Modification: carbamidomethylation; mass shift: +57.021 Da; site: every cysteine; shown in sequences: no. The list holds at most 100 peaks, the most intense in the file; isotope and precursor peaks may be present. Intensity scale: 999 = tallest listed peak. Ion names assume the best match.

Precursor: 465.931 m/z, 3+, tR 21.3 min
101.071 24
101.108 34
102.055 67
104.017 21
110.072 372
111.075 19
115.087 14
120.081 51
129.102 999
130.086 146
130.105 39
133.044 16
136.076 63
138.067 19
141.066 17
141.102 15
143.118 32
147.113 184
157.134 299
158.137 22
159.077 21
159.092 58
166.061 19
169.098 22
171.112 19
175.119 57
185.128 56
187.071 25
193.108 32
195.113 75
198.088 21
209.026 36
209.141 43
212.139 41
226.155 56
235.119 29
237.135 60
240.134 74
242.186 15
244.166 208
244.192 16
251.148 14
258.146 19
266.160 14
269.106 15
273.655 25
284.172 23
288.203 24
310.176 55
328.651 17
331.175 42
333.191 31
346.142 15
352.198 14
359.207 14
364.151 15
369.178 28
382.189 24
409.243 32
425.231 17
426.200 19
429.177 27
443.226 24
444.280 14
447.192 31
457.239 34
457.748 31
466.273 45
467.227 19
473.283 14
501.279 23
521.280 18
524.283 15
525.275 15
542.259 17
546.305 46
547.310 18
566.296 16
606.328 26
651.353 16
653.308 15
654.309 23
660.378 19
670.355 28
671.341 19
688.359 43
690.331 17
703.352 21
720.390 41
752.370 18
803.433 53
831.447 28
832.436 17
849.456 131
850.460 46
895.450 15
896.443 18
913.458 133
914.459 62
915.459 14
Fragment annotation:
129.102 y1-H2O
110.072 immonium H
157.134 a2
147.113 y1
130.086 y1-NH3
913.458 y8
849.456 y8-CH4SO
914.459 y8 iso1
185.128 b2
850.460 y8-CH4SO iso1
130.105 y1-H2O iso1
101.108 immonium K
606.328 y11++
284.172 y2
158.137 a2 iso1
111.075 immonium H iso1
521.280 y9++
651.353 y6-CH4SO
895.450 y8-H2O
915.459 y8 iso2
266.160 y2-H2O
Top candidate: ALGLKPTNAM[Oxidation]VHK (0.90)
Chemical formula: C61H106N18O17S | Monoisotopic mass: 1394.7704 Da | Explained intensity: 52% | Backbone bonds with an ion: 5 of 12 | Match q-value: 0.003 | Neutral mass: 1394.771 Da

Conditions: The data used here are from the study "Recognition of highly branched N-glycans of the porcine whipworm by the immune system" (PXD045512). The sample material stems from Trichuris suis. Protein digestion was performed with trypsin. The mass spectrometer used for acquisition was Q Exactive.